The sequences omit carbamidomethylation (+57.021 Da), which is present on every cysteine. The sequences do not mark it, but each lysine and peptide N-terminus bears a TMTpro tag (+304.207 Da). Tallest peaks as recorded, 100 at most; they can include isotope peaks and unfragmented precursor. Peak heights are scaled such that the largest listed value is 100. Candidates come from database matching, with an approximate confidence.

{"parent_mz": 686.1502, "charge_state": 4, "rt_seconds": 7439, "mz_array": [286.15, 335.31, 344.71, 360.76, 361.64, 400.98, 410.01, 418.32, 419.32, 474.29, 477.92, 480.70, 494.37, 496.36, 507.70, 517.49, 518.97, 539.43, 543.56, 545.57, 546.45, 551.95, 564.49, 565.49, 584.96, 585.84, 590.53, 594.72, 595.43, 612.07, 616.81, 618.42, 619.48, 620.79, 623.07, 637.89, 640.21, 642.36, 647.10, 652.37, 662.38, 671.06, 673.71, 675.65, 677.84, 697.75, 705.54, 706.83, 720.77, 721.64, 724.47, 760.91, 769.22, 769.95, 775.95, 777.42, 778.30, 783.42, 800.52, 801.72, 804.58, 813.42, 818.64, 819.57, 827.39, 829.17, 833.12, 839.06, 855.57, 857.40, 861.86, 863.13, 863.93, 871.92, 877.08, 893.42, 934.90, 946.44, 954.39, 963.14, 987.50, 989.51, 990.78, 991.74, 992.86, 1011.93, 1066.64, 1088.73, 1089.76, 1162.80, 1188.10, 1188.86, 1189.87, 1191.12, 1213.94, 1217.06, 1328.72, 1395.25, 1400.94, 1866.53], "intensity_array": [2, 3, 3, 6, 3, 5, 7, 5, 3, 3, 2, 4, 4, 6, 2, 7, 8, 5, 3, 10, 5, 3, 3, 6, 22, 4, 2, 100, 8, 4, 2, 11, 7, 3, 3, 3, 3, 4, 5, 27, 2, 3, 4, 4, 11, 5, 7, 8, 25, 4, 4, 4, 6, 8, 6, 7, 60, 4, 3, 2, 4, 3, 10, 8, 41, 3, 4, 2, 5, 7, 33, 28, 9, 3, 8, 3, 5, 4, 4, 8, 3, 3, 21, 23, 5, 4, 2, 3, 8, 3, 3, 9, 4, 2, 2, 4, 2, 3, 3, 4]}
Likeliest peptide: LVTSIGDVVNHDPVVGDRLK, 99%
Modified residues: only the fixed ones
Mass error: -0.6 ppm
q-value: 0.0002
Protein match: Glycogen phosphorylase, brain form (PYGB, P11216)
Taxon: Homo sapiens
Residues the ladder does not order: G6-D7, N10-D12, P13-V14, V15-R18, L19-K20
Assignments: 517.49 = b2, 545.57 = b8²⁺, 564.49 = y2, 584.96 = y13³⁺, 590.53 = a3, 594.72 = y8²⁺, 618.42 = b3, 652.37 = b10²⁺ or y9²⁺, 705.54 = b4, 720.77 = y10²⁺ or b11²⁺, 778.30 = b12²⁺, 818.64 = b5, 827.39 = y12²⁺, 990.78 = b7, 991.74 = y6, 992.86 = y6+i, 1089.76 = b8, 1162.80 = y19²⁺, 1188.86 = b9, 1189.87 = b9+i

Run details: Sample origin: Homo sapiens. Sample details: strain: HEK293T; material: cell lysate, soluble fraction after heating; treatment: thermal gradient 42-62 °C (PISA). The digesting enzyme was trypsin. Precursors were fragmented using CID; instrument: Orbitrap Eclipse. MS2 resolution: low (0.5 m/z tolerance).